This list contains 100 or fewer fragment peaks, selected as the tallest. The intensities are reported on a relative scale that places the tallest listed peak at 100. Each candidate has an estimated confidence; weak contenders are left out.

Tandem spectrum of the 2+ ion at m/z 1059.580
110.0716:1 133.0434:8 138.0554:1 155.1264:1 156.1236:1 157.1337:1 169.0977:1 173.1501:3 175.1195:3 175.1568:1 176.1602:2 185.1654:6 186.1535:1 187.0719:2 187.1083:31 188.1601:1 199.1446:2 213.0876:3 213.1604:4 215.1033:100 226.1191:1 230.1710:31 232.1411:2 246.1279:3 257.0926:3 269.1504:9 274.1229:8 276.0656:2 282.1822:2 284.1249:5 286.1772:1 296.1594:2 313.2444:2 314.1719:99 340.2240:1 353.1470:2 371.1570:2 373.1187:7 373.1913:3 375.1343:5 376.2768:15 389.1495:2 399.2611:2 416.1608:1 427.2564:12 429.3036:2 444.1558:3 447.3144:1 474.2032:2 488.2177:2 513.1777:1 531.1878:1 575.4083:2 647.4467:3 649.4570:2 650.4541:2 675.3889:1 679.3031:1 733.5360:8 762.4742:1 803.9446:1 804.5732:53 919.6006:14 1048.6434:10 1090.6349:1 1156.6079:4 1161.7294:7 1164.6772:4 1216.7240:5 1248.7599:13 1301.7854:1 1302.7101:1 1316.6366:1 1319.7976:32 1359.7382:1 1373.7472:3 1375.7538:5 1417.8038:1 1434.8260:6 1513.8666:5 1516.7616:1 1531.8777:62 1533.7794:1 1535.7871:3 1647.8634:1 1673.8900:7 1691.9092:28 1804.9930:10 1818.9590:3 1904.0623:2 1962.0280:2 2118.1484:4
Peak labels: y(1)+ at 376.2768, y(2)+ at 733.5360, y(3)+ at 804.5732, y(4)+ at 919.6006, y(5)+ at 1048.6434, y(6)+ at 1161.7294, y(7)+ at 1248.7599, y(8)+ at 1319.7976, y(9)+ at 1434.8260, y(10)+ at 1531.8777, y(11)+ at 1691.9092, y(12)+ at 1804.9930, y(13)+ at 1904.0623, b(2)+ at 215.1033, b(3)+ at 314.1719, b(4)+ at 427.2564, y(8)-H2O+ at 1301.7854, y(9)-NH3+ at 1417.8038, y(10)-H2O+ at 1513.8666, y(11)-H2O+ at 1673.8900, b(3)-H2O+ at 296.1594, a(2)+ at 187.1083, a(3)+ at 286.1772, a(4)+ at 399.2611, precursor+ at 2118.1484, internal-VI-CO at 185.1654, internal-DA at 187.0719, internal-VV at 199.1446, internal-PD at 213.0876, internal-VI at 213.1604, internal-IC(cam)-CO at 246.1279, internal-IC(cam) at 274.1229, internal-PDA at 284.1249, internal-PDAS at 371.1570, internal-C(cam)PD at 373.1187, internal-VIC(cam) at 373.1913, internal-AK(tmt) at 429.3036, internal-C(cam)PDA at 444.1558, imm(C(cam)) at 133.0434, cleaved tag at 230.1710
Candidate: DVVIC(cam)PDASLEDAK(tmt)K(tmt), 99%
Chemical formula: C86[13C]8H158N20[15N]2O30S
Monoisotopic mass: 2117.1444 Da
Share of listed intensity explained: 85%
Bond coverage: 13 of 14
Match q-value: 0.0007
Protein's organism: Homo sapiens
Precursor neutral mass: 2117.145 Da
Order taken from the database: D1-V2

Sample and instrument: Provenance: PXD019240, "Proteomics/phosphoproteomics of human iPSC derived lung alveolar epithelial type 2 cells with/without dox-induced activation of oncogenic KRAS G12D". Organism(s): Homo sapiens. The sample: strain: iPSC line with NKX2-1 GFP and SFTPC tdTomato reporters; material: iPSC-derived alveolar epithelial type 2 cells; genotype: doxycycline-inducible KRAS G12D in AAVS1; extract: whole proteome; tmt mix: doxycycline vs vehicle. Proteins were cut into peptides with trypsin. Instrument for these spectra: Q Exactive HF-X. The software merged each recognised isotope cluster into one peak at charge 1.